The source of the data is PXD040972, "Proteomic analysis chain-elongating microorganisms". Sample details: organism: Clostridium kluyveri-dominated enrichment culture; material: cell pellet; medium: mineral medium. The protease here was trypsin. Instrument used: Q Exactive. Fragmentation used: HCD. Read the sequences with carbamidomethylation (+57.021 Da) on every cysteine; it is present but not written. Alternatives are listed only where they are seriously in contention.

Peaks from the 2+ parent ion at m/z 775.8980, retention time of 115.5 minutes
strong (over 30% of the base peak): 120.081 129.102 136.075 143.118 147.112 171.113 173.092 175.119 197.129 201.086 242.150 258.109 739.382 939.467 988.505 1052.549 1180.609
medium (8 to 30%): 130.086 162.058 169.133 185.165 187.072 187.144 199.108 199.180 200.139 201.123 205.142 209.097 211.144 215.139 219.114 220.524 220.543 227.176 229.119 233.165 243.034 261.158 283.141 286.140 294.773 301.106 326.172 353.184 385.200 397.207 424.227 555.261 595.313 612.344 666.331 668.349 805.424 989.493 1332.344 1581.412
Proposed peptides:
1) GLAEGALAEALNYMK, 99%
Modified residues: none; Elemental formula: C68H111N17O22S; Calculated monoisotopic mass: 1549.7810 Da; Precursor error: +0.3 ppm; Precursor neutral mass: 1549.781 Da; Peptide ends: one end was not made by the enzyme; Stretches of unproven order: G1-L2, G5-A6, A8-E9, N12-M14
Explained peaks: 129.10 [y1-H2O]; 130.09 [y1-NH3]; 136.08 [Y immonium]; 143.12 [a2]; 147.11 [y1]; 171.11 [b2]; 242.15 [b3]; 258.11 [int. AEG]; 353.18 [b4-H2O]; 555.26 [y4]; 612.34 [b7]; 668.35 [y5]; 739.38 [y6]; 939.47 [y8]; 1052.55 [y9]; 1180.61 [y11]